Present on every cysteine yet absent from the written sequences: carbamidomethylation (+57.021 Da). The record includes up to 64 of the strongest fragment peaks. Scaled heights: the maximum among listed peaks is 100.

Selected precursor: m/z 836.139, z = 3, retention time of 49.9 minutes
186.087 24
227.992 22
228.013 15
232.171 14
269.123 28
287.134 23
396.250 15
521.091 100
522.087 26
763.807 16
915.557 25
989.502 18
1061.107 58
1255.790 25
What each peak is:
- 1061.11: y_19++
- 186.09: b_2
- 287.13: b_3
- 269.12: b_3-H2O
Best candidate: ANTVYEGQYLLGTSIARPLIAKK
Certainty: low, 60%
Observed mass: 2505.395 Da

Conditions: Sample source (organism): Caulobacter vibrioides. Recorded for this sample: strain: NA1000 derivative; material: cells; extract: anti-FLAG co-immunoprecipitation after formaldehyde crosslinking. The proteins underwent trypsin digestion. The peptide ions were fragmented by HCD; the mass spectrometer was Q Exactive Plus.